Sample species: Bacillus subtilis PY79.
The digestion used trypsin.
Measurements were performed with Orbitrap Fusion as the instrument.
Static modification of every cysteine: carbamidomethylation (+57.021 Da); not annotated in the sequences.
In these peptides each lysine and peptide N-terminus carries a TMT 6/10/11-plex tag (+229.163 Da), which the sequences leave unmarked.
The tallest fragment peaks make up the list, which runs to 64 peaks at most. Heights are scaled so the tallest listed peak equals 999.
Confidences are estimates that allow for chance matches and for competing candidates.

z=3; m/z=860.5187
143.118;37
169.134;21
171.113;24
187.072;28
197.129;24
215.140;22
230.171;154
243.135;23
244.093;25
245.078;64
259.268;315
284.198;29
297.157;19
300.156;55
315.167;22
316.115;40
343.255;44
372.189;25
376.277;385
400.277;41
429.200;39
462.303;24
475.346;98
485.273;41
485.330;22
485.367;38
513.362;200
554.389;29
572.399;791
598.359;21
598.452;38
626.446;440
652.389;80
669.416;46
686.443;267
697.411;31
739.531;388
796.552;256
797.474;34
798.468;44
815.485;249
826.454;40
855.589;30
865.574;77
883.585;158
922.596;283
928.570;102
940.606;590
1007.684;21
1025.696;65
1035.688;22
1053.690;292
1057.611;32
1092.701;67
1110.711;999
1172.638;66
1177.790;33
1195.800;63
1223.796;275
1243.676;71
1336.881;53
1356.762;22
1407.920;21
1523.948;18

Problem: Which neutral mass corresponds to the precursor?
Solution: Result 2578.534 Da; calc: (m/z − 1.00728) × 3.

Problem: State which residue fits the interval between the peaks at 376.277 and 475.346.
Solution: With a residue mass of 99.068, valine (V) matches the gap of 99.069.

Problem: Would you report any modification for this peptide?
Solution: No modification to report.

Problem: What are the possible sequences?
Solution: {"IGLILGSGLGILADEIENPVK": "confident"}

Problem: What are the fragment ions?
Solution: internal-GL-CO at 143.118, internal-PV-CO at 169.134, internal-GL at 171.113, internal-AD at 187.072, internal-PV at 197.129, internal-EI-CO at 215.140, whole tag at 230.171, internal-EI at 243.135, internal-EN at 244.093, internal-DE at 245.078, internal-GLI at 284.198, internal-LAD at 300.156, internal-LGSG at 315.167, internal-ADE at 316.115, b1 at 343.255, y1 at 376.277, b2 at 400.277, internal-LADE at 429.200, y2 at 475.346, a3 at 485.367, b3 at 513.362, y3-H2O at 554.389, y3 at 572.399, a4 at 598.452, b4 at 626.446, y4-NH3 at 669.416, y4 at 686.443, b5 at 739.531, b6 at 796.552, y5-H2O at 797.474, y5 at 815.485, a7 at 855.589, b7-H2O at 865.574, b7 at 883.585, b8-H2O at 922.596, y6 at 928.570, b8 at 940.606, a9 at 1025.696, b9-H2O at 1035.688, b9 at 1053.690, y7 at 1057.611, b10-H2O at 1092.701, b10 at 1110.711, y8 at 1172.638, a11 at 1195.800, b11 at 1223.796, y9 at 1243.676, b12 at 1336.881, y10 at 1356.762, b13 at 1407.920

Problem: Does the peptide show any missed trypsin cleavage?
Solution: No site was missed.

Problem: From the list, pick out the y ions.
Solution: y1, y2, y3, y4, y5, y6, y7, y8, y9 and y10.